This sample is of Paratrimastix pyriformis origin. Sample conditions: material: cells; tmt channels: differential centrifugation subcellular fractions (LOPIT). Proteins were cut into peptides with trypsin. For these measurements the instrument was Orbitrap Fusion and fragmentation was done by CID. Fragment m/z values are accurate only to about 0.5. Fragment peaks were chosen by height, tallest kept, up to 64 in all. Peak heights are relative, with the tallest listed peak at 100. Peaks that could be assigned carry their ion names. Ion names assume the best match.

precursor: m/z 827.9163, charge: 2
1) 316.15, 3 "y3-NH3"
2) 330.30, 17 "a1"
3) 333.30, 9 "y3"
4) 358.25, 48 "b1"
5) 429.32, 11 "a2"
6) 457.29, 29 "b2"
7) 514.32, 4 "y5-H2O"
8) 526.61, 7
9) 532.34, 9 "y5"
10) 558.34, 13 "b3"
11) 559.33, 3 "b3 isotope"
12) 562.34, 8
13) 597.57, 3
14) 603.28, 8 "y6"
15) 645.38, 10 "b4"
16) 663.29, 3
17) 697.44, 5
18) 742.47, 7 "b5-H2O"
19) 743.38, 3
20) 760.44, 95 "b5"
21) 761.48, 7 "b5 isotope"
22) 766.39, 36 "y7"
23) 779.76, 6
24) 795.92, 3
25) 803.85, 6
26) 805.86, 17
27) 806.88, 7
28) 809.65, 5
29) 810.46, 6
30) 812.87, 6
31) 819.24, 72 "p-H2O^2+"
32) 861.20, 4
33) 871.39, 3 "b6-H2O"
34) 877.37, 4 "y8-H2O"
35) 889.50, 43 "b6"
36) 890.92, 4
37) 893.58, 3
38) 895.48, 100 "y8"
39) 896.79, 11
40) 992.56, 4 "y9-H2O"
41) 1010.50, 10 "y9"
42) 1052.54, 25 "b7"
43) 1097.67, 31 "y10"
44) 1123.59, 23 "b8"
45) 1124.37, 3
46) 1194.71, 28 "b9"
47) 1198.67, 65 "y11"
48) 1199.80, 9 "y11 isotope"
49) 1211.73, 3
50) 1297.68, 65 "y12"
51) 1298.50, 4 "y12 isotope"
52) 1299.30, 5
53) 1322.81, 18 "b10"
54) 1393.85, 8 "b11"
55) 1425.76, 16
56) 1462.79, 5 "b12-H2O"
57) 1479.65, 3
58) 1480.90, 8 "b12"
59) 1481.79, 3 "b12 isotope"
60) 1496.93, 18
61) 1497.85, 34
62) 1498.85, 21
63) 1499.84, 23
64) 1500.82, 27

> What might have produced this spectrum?
[TMT6plex]-QVTSDEYAAQASR - 0.99

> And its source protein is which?
PH domain-containing protein (PAPYR_2006, A0ABQ8USC6), residues 502 to 514.